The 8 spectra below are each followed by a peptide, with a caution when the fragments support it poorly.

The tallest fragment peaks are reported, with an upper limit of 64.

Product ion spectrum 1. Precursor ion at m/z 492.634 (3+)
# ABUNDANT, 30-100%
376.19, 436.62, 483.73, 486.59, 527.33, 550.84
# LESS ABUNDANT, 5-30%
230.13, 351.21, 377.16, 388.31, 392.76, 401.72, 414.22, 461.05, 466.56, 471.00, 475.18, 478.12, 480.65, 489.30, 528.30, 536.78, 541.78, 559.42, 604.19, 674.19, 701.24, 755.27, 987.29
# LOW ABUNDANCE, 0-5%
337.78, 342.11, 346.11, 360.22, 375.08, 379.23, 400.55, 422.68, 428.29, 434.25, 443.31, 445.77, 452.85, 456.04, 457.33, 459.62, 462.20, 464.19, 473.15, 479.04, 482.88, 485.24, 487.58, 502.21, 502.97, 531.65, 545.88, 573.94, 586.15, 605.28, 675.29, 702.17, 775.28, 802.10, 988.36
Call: [TMT6plex]-LAIFTD[Dehydrated]DIK[TMT6plex] 65% or [TMT6plex]-LAIFTDD[Dehydrated]IK[TMT6plex] 15% or [TMT6plex]-LAIFT[Dehydrated]DDIK[TMT6plex] 10%
Too few site-determining ions to place the modification firmly.
Annotation (top candidate): 337.78 b4^2+ | 351.21 y4^2+ | 376.19 y1 | 377.16 y1 isotope | 388.31 b5^2+ | 401.72 y5^2+ | 414.22 b2 | 436.62 b6^2+ | 475.18 y6^2+ | 486.59 precursor-H2O^3+ | 489.30 y2 | 527.33 b3 | 528.30 b3 isotope | 531.65 y7^2+ | 541.78 b8-H2O^2+ | 550.84 b8^2+ | 604.19 y3 | 605.28 y3 isotope | 674.19 b4 | 675.29 b4 isotope | 701.24 y4 | 702.17 y4 isotope | 775.28 b5 | 987.29 b7 | 988.36 b7 isotope

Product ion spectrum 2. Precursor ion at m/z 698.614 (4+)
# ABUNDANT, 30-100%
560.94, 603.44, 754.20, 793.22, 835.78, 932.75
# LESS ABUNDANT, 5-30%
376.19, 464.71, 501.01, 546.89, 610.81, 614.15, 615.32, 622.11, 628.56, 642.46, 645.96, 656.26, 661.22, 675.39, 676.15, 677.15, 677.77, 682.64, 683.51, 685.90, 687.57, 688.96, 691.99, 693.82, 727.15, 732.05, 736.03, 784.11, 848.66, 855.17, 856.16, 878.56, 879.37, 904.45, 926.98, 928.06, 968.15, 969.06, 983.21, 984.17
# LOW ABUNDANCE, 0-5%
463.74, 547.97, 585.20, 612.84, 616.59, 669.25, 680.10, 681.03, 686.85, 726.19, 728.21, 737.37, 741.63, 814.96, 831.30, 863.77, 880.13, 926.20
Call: [TMT6plex]-AEALLQAGHYDADAIREC[Carbamidomethyl]AEK[TMT6plex] via the M+2 peak 99%
Formula: C114[13C]8H195N31[15N]2O39S
Intensity explained: 56%
Annotation: 376.19 y1 | 501.01 b3 | 560.94 b9^2+ | 603.44 y8^2+ or y13^3+ | 614.15 b4 | 642.46 b10^2+ or b16^3+ | 727.15 b5 | 728.21 b5 isotope | 736.03 y4 | 754.20 y11^2+ | 793.22 b13^2+ | 835.78 y12^2+ | 855.17 b6 | 856.16 b6 isotope | 926.20 b7 | 932.75 y14^2+ | 968.15 y15^2+ | 983.21 b8

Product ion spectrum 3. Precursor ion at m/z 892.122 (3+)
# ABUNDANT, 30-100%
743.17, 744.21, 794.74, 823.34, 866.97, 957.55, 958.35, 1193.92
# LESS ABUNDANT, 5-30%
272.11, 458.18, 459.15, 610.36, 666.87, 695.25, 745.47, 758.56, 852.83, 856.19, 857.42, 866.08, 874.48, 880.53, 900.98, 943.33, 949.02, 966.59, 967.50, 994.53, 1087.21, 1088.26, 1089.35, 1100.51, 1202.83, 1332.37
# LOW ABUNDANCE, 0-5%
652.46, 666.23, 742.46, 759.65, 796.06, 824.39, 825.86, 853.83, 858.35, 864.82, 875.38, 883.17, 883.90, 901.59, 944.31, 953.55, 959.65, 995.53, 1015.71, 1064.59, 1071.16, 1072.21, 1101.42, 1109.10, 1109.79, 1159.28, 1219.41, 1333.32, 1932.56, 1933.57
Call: [TMT6plex]-IFEAYW[Dioxidation]FLGQAGSSIPSTWPR 40%
Annotation: 272.11 y2 | 458.18 y3 | 695.25 b9^2+ | 743.17 y6 | 794.74 b11^2+ | 823.34 b12^2+ | 856.19 y7 | 857.42 b13-H2O^2+ | 900.98 b14-H2O^2+ | 943.33 y8 | 944.31 y8 isotope | 957.55 b15-H2O^2+ | 966.59 b15^2+ | 1100.51 b18-H2O^2+ or b18-NH3^2+ | 1109.10 b18^2+

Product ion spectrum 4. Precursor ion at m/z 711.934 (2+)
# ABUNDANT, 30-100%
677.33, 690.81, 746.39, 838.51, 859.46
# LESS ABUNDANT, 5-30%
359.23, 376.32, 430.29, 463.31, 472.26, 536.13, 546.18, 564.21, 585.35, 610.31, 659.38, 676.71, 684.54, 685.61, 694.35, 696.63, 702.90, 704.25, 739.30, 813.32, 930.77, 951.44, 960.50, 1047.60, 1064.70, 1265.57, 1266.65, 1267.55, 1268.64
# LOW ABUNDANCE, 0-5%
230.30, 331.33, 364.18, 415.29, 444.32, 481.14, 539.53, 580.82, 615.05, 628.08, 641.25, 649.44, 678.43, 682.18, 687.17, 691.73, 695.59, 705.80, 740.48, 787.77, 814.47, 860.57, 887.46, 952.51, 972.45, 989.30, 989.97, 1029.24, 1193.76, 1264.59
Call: [TMT6plex]-ELIVEFSK[TMT6plex] 99%
Formula: C61[13C]8H113N11[15N]2O18
Intensity explained: 38%
Annotation: 331.33 a1 | 359.23 b1 | 376.32 y1 | 444.32 a2 | 463.31 y2 | 472.26 b2 | 585.35 b3 | 610.31 y3 | 684.54 b4 | 685.61 b4 isotope | 702.90 precursor-H2O^2+ | 739.30 y4 | 740.48 y4 isotope | 813.32 b5 | 814.47 b5 isotope | 838.51 y5 | 951.44 y6 | 952.51 y6 isotope | 960.50 b6 | 1064.70 y7

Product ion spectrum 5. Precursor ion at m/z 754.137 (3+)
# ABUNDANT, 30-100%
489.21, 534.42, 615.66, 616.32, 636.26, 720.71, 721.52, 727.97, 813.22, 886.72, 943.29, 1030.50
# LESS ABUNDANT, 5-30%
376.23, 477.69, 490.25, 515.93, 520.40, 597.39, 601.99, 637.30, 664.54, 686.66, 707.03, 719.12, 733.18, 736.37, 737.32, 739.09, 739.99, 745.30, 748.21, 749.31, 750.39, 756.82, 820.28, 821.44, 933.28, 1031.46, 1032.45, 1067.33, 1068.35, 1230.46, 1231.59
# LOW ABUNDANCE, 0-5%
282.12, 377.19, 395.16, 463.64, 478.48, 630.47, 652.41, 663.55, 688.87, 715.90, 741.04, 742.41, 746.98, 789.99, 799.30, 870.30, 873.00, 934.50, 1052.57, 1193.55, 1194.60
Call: [TMT6plex]-RLQQAQLYPIAIFIK[TMT6plex] 99%
Formula: C102[13C]8H180N24[15N]2O24
Intensity explained: 65%
Annotation: 376.23 y1 | 377.19 y1 isotope | 477.69 b6^2+ | 489.21 y2 | 490.25 y2 isotope | 515.93 y7^2+ | 534.42 b7^2+ | 597.39 y8^2+ | 616.32 b8^2+ | 636.26 y3 | 637.30 y3 isotope | 664.54 b9^2+ | 720.71 b10^2+ | 749.31 y4 | 750.39 y4 isotope | 756.82 b11^2+ | 813.22 b12^2+ | 820.28 y5 | 886.72 b13^2+ | 943.29 b14^2+ | 1030.50 y7 | 1031.46 y7 isotope | 1193.55 y8 | 1230.46 b8

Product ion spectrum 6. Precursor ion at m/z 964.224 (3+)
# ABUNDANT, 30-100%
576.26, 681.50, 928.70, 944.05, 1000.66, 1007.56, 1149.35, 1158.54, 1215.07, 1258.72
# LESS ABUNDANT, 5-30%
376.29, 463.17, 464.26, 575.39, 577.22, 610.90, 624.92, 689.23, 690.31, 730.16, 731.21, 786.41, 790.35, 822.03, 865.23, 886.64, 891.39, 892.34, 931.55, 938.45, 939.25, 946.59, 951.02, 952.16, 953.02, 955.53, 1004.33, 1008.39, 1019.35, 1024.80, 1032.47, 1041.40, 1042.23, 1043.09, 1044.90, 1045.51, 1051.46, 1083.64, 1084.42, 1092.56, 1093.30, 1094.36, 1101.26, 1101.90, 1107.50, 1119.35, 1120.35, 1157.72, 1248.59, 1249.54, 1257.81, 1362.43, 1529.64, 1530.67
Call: [TMT6plex]-VPTAH[Carbamidomethyl]LEDVLPLAEDITTILSK[TMT6plex] 65% or [TMT6plex]-VPTAHLED[Carbamidomethyl]VLPLAEDITTILSK[TMT6plex] 5%
Too few site-determining ions to place the modification firmly.
Annotation (top candidate): 376.29 y1 | 463.17 y2 | 464.26 y2 isotope | 575.39 b8^2+ | 576.26 y3 | 577.22 y3 isotope | 624.92 b9^2+ or y9^2+ | 681.50 b10^2+ | 689.23 y4 | 786.41 b12^2+ | 790.35 y5 | 822.03 y13^2+ or b13^2+ | 886.64 b14^2+ | 891.39 y6 | 892.34 y6 isotope | 928.70 y15^2+ | 944.05 b15^2+ | 1000.66 b16^2+ | 1051.46 b17^2+ | 1092.56 b18-H2O^2+ | 1101.90 b18^2+ | 1149.35 b8 | 1158.54 b19^2+ | 1215.07 b20^2+ | 1248.59 y9 | 1249.54 b21-H2O^2+ or b21-NH3^2+ | 1529.64 y12 | 1530.67 y12 isotope

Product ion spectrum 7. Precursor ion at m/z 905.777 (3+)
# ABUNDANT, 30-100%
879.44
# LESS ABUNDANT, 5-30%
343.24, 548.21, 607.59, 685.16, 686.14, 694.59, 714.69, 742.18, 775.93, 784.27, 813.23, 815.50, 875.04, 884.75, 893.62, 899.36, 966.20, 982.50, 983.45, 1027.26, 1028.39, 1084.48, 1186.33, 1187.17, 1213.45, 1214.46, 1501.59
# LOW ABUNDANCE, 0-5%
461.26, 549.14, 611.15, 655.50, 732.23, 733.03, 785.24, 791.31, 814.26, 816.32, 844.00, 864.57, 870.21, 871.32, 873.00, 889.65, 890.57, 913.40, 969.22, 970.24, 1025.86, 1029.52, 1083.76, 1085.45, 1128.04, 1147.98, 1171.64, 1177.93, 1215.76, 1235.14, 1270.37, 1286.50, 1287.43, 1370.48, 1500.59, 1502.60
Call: [TMT6plex]-LPC[Carbamidomethyl]GGVGVDSDTIWN[Deamidated]EVHSSGAAR via the M+1 peak 60% or [TMT6plex]-LPC[Carbamidomethyl]GGVGVDSDTIWNEVHSSGAAR via the M+2 peak 30%
A deamidated peptide is hard to tell from a heavier isotope of the unmodified one.
Annotation (top candidate): 461.26 y5 | 548.21 y6 | 549.14 y6 isotope | 685.16 y7 | 714.69 y13^2+ | 784.27 y8 | 813.23 b6 | 814.26 b6 isotope | 844.00 b14^2+ | 913.40 y9 | 966.20 b16^2+ | 1084.48 b9 | 1085.45 b9 isotope | 1171.64 b10 | 1186.33 y23^2+ | 1214.46 y11 | 1235.14 b22^2+ | 1286.50 b11 | 1500.59 b13

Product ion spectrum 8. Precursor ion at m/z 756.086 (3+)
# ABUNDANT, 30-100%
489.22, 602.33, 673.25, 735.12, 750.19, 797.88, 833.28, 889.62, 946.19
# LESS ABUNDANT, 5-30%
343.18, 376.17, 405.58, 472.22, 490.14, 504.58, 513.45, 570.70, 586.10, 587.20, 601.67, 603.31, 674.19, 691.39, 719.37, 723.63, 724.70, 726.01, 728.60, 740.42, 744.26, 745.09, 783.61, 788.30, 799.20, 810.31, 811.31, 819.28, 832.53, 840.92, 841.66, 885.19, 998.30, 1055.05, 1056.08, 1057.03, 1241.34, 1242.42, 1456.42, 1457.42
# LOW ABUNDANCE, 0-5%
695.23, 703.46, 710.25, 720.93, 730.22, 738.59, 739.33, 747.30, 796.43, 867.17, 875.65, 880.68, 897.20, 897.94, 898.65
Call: [TMT6plex]-IENPN[Deamidated]SLQDQSHALLK[TMT6plex] 85% or [TMT6plex]-IEN[Deamidated]PNSLQDQSHALLK[TMT6plex] 15%
Too few site-determining ions to place the modification firmly.
Formula: C93[13C]8H166N24[15N]2O32
Intensity explained: 74%
Annotation (top candidate): 343.18 b1 | 376.17 y1 | 405.58 y5^2+ | 489.22 y2 | 490.14 y2 isotope | 513.45 y7^2+ | 570.70 y8^2+ | 586.10 b3 | 602.33 y3 | 603.31 y3 isotope | 673.25 y4 | 674.19 y4 isotope | 691.39 y10^2+ | 726.01 y11-H2O^2+ | 728.60 b11^2+ | 735.12 y11^2+ | 750.19 precursor-H2O^3+ | 783.61 y12-H2O^2+ or y12-NH3^2+ | 788.30 b12-H2O^2+ | 797.88 b12^2+ | 810.31 y5 | 833.28 b13^2+ | 840.92 y13^2+ | 885.19 b6 | 889.62 b14^2+ | 897.94 y14^2+ | 946.19 b15^2+ | 998.30 b7 | 1241.34 b9 | 1242.42 b9 isotope | 1456.42 b11

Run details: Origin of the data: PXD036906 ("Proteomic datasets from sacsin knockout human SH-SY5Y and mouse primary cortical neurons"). In terms of species, the sample is from Mus musculus. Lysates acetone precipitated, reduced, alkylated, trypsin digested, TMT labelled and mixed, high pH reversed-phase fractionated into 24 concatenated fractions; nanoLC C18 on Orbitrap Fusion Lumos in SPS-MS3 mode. Protein cleavage by trypsin. Fragmentation method: CID. Fragments were measured at unit resolution, so match them within 0.5 m/z.